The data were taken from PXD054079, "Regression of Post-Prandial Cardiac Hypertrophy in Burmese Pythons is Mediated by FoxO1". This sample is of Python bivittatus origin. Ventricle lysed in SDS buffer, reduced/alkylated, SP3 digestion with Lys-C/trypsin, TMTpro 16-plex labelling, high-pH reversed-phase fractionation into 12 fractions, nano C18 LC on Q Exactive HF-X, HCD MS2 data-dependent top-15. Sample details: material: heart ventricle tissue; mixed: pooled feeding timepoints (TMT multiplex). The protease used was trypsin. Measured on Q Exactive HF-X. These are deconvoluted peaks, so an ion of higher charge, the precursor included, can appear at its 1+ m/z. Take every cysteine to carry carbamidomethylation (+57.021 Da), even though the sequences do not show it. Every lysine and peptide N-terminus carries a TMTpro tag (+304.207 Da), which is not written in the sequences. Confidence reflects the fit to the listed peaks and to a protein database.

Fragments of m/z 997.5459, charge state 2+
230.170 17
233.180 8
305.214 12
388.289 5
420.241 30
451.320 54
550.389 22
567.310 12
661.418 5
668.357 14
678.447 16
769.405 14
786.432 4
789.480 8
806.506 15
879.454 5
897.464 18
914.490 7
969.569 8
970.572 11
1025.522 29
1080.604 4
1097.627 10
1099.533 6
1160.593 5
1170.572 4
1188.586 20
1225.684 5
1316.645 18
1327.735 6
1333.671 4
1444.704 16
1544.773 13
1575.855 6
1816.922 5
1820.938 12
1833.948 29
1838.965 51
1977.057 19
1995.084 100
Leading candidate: DFTTQQYQQVK
Estimated confidence: 99%
Molecular formula: C77[13C]14H142N18[15N]4O27
Calculated mass: 1993.0766 Da
Share of listed intensity explained: 53%
Bond coverage: 10 of 10
Species: Python bivittatus
Measured neutral mass: 1993.077 Da
Ion assignments: 305.214 -> cleaved tag; 420.241 -> b1; 451.320 -> y1; 550.389 -> y2; 567.310 -> b2; 661.418 -> y3-NH3; 668.357 -> b3; 678.447 -> y3; 769.405 -> b4; 789.480 -> y4-NH3; 806.506 -> y4; 879.454 -> b5-H2O; 897.464 -> b5; 969.569 -> y5; 1025.522 -> b6; 1080.604 -> y6-NH3; 1097.627 -> y6; 1160.593 -> a7; 1170.572 -> b7-H2O; 1188.586 -> b7; 1225.684 -> y7; 1316.645 -> b8; 1444.704 -> b9